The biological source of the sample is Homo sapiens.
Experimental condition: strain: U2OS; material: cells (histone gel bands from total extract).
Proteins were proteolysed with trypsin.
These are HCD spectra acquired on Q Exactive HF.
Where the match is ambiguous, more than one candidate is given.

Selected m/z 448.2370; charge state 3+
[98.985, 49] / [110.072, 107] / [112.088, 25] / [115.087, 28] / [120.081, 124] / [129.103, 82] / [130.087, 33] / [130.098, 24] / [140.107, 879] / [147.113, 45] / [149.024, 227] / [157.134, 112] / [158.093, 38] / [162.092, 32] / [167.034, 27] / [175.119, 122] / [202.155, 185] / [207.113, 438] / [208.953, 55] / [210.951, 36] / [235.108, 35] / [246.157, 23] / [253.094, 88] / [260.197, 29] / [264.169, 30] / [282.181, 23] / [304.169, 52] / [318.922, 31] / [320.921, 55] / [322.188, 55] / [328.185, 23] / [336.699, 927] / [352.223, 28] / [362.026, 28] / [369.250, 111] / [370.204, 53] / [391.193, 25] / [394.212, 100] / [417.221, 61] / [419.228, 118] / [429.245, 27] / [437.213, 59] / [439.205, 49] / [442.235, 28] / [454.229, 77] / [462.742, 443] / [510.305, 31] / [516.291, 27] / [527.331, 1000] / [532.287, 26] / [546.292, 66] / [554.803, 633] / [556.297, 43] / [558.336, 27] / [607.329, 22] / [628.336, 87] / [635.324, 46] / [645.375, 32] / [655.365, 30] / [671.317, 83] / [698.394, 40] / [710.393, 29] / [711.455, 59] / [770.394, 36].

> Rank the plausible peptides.
SFK(+56.03)HDVRGNAR (fairly confident, 90%)

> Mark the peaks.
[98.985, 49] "?" / [110.072, 107] "H immonium" / [112.088, 25] "R-NH3 immonium" / [115.087, 28] "?" / [120.081, 124] "F immonium" / [129.103, 82] "?" / [130.087, 33] "?" / [130.098, 24] "?" / [140.107, 879] "?" / [147.113, 45] "?" / [149.024, 227] "?" / [157.134, 112] "?" / [158.093, 38] "y1-NH3+" / [162.092, 32] "?" / [167.034, 27] "?" / [175.119, 122] "y1+" / [202.155, 185] "?" / [207.113, 438] "a2+" / [208.953, 55] "?" / [210.951, 36] "?" / [235.108, 35] "b2+" / [246.157, 23] "y2+" / [253.094, 88] "int. HD" / [260.197, 29] "?" / [264.169, 30] "?" / [282.181, 23] "?" / [304.169, 52] "?" / [318.922, 31] "?" / [320.921, 55] "?" / [322.188, 55] "int. K(+56.03)H" / [328.185, 23] "y6-NH3++" / [336.699, 927] "y6++" / [352.223, 28] "?" / [362.026, 28] "?" / [369.250, 111] "?" / [370.204, 53] "y9+++" / [391.193, 25] "?" / [394.212, 100] "y7++" / [417.221, 61] "y4+" / [419.228, 118] "b3+" / [429.245, 27] "?" / [437.213, 59] "int. K(+56.03)HD" / [439.205, 49] "?" / [442.235, 28] "precursor-H2O+++" / [454.229, 77] "y8-NH3++" / [462.742, 443] "y8++" / [510.305, 31] "?" / [516.291, 27] "?" / [527.331, 1000] "?" / [532.287, 26] "?" / [546.292, 66] "y9-NH3++" / [554.803, 633] "y9++" / [556.297, 43] "?" / [558.336, 27] "?" / [607.329, 22] "?" / [628.336, 87] "y10++" / [635.324, 46] "?" / [645.375, 32] "?" / [655.365, 30] "y6-NH3+" / [671.317, 83] "b5+" / [698.394, 40] "?" / [710.393, 29] "?" / [711.455, 59] "?" / [770.394, 36] "?".